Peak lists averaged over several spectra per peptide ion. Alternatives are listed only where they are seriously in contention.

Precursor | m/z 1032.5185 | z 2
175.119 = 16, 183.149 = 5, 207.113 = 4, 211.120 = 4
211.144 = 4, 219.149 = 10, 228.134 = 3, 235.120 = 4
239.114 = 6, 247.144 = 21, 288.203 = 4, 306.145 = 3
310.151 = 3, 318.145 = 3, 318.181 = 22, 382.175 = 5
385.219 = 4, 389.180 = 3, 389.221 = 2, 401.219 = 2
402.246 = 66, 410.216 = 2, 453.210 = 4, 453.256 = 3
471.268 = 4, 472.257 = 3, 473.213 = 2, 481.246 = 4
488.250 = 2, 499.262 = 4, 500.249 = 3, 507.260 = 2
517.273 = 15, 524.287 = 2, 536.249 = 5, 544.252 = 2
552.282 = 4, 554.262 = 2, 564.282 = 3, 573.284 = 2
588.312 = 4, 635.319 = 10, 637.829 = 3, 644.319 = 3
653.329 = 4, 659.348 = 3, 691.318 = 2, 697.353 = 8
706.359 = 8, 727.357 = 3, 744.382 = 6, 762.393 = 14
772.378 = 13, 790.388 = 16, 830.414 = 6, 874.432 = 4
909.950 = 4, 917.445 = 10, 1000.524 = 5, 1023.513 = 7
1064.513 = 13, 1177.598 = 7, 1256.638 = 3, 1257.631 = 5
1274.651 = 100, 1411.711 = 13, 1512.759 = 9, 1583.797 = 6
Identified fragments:
mz,ion
175.12,y1
288.20,y2
402.25,y3
517.27,y4
588.31,y5
659.35,y6
830.41,y8
917.45,y9
1064.51,y10
1177.60,y11
1274.65,y12
637.83,y12^2
1411.71,y13
706.36,y13^2
1512.76,y14
1583.80,y15
247.14,b2
318.18,b3
481.25,b4
552.28,b5
653.33,b6
790.39,b7
1000.52,b9
385.22,y3-17
499.26,y4-18
500.25,y4-17
1256.64,y12-18
1257.63,y12-17
697.35,y13-18^2
635.32,b6-18
772.38,b7-18
219.15,a2
453.26,a4
524.29,a5
762.39,a7
1023.51,prec-18^2
183.15,internal PI-28
211.12,internal TH-28
211.14,internal PI
228.13,internal NL
235.12,internal HP
239.11,internal TH
306.15,internal AYA
310.15,internal ATH
382.18,internal FAY
453.21,internal FAYA
473.21,internal YATH
Peptide matches:
- VFAYATHPIFSGNAAN(+0.98)NLR [0.98]
Modifications: deamidation on N16; Backbone bonds with an ion: 16 of 18; Protein: Ribose-phosphate pyrophosphokinase (prs, P0A717); Position in protein: 244-262

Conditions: Material from Escherichia coli was analysed. Note that fragmentation was by HCD.